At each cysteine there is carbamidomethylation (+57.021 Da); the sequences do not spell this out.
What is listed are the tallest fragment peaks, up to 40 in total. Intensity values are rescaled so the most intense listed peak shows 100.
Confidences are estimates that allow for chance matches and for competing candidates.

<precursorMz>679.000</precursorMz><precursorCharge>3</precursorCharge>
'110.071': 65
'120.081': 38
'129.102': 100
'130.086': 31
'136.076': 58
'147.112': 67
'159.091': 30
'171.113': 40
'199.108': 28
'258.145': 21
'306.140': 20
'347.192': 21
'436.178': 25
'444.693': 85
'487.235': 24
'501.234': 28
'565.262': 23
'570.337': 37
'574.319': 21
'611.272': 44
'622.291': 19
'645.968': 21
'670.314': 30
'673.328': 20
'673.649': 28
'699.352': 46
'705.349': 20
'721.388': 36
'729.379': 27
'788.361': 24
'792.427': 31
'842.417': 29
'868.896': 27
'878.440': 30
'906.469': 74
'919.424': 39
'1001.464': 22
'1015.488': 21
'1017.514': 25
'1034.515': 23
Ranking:
* KCNAHYNLQNAFNLAEK (0.99)
Modifications: only the fixed ones; Bond coverage: 10 of 16
Matched peaks:
  110.071 H immonium
  120.081 F immonium
  129.102 y1-H2O
  130.086 y1-NH3
  136.076 Y immonium
  147.112 y1
  258.145 y2-H2O
  306.140 b5(2+)
  347.192 y3
  436.178 b7-NH3(2+)
  444.693 b7(2+)
  501.234 b8(2+)
  565.262 b9(2+)
  574.319 y5
  611.272 b5
  622.291 b10(2+)
  673.328 precursor-NH3(3+)
  721.388 y6
  788.361 b13(2+)
  792.427 y7
  906.469 y8
  1001.464 b8
  1034.515 y9

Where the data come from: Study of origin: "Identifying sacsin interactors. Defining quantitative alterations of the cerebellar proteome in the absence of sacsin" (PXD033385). Organisms in this study: Homo sapiens and Mus musculus. Sample details: strain: C57BL/6; material: cerebellum; genotype: wild type; extract: whole tissue lysate (8 M urea); method: Orbitrap Exploris 480. Enzyme: trypsin. Peptide fragmentation: HCD.